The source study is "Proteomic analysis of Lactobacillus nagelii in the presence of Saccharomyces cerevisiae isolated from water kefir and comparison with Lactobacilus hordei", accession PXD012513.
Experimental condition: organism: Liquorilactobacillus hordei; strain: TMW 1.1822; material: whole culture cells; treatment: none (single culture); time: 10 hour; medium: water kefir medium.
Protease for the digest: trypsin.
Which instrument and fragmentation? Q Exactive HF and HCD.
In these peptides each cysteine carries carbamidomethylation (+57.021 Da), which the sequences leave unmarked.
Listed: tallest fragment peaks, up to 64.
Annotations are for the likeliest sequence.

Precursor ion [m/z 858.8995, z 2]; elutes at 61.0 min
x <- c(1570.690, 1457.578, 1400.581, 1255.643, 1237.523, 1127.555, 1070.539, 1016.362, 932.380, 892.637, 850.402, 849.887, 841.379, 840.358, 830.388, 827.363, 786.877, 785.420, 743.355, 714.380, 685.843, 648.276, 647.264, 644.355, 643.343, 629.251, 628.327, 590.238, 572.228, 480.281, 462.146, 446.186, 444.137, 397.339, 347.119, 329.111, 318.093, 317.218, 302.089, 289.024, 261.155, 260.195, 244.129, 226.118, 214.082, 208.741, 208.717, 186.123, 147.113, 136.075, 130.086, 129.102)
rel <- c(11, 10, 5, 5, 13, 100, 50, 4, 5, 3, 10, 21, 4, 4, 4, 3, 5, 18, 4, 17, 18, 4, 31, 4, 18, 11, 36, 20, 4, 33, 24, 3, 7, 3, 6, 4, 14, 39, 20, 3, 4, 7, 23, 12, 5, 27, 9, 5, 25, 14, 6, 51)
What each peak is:
* 129.102 = y1-H2O
* 130.086 = y1-NH3
* 136.075 = Imm-Y
* 147.113 = y1
* 186.123 = KG internal
* 214.082 = b3-H2O
* 244.129 = DK internal
* 260.195 = y2
* 317.218 = y3
* 318.093 = SDD internal
* 329.111 = b4-H2O
* 347.119 = b4
* 444.137 = b5-H2O
* 446.186 = SDDK internal
* 462.146 = b5
* 480.281 = y4
* 572.228 = b6-H2O
* 590.238 = b6
* 628.327 = y12^2+
* 629.251 = b7-H2O
* 643.343 = y5
* 647.264 = b7
* 685.843 = y13^2+
* 714.380 = y6
* 743.355 = y14^2+
* 785.420 = y7
* 786.877 = y15^2+
* 830.388 = y16^2+
* 849.887 = parent-H2O^2+
* 932.380 = b10
* 1070.539 = y10
* 1127.555 = y11
* 1237.523 = b13
* 1255.643 = y12
* 1400.581 = b14
* 1570.690 = b16
Candidate: GSSDDKGPGMAAYYGLK (99%)
Molecular formula: C74H113N19O26S
Intensity explained: 84%
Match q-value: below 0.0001